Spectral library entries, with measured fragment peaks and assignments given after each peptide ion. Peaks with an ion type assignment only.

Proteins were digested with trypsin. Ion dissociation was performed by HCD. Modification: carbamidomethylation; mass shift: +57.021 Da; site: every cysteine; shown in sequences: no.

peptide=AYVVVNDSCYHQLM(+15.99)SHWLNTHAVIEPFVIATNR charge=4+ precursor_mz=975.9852
picco 298.21: 42 [internal VVV]
picco 308.17: 47 [internal HAV]
picco 329.15: 55 [internal VND]
picco 334.18: 999 [b3]
picco 344.20: 81 [internal PFV]
picco 362.21: 45 [internal YVV]
picco 390.21: 64 [y3]
picco 405.25: 89 [a4]
picco 424.20: 41 [internal NTHA]
picco 433.24: 250 [b4]
picco 461.25: 141 [y4]
picco 574.33: 195 [y5]
picco 673.40: 116 [y6]
picco 820.47: 75 [y7]
picco 917.52: 813 [y8]
picco 1028.54: 53 [y9-H2O]
picco 1029.53: 42 [y9-NH3]
picco 1046.56: 340 [y9]
picco 1103.08: 46 [y19 2+]
picco 1159.65: 483 [y10]
picco 1258.72: 398 [y11]
picco 1329.75: 384 [y12]
picco 1466.81: 134 [y13]
picco 1567.85: 59 [y14]
picco 1568.84: 65 [y14 M+1]
picco 1681.90: 110 [y15]
Certainty: probable, 85%

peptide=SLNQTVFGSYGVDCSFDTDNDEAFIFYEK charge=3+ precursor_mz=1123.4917
picco 233.16: 129 [internal FI-CO]
picco 235.11: 124 [internal SF]
picco 243.11: 457 [internal NQ]
picco 248.07: 117 [internal CS]
picco 251.10: 76 [internal SY]
picco 258.14: 574 [y2-H2O]
picco 261.16: 253 [internal FI]
picco 263.10: 76 [internal FD]
picco 265.12: 133 [internal YE-CO]
picco 272.12: 86 [internal GVD]
picco 276.06: 155 [internal DC]
picco 276.15: 515 [y2]
picco 283.14: 391 [internal FY-CO]
picco 292.13: 80 [internal FGS]
picco 293.11: 133 [internal YE]
picco 308.12: 80 [internal GSY]
picco 311.14: 217 [internal FY]
picco 315.17: 177 [b3]
picco 316.11: 121 [internal DEA]
picco 326.14: 439 [internal NQT-H2O]
picco 332.19: 170 [internal AFI]
picco 344.16: 149 [internal NQT]
picco 348.15: 87 [internal EAF]
picco 365.15: 106 [internal GSYG]
picco 425.21: 195 [b4-H2O]
picco 426.20: 92 [b4-NH3]
picco 430.16: 87 [internal NDEA]
picco 435.19: 102 [internal YGVD]
picco 439.22: 781 [y3]
picco 443.22: 190 [b4]
picco 526.26: 202 [b5-H2O]
picco 544.27: 115 [b5]
picco 586.29: 999 [y4]
picco 625.33: 145 [b6-H2O]
picco 643.34: 83 [b6]
picco 699.37: 341 [y5]
picco 846.44: 223 [y6]
picco 917.47: 153 [y7]
picco 1046.52: 84 [y8]
picco 1047.52: 86 [y8 M+1]
picco 1161.54: 89 [y9]
picco 1275.59: 84 [y10]
picco 1276.59: 90 [y10 M+1]
picco 1606.67: 88 [y13]
Certainty: secure, 99%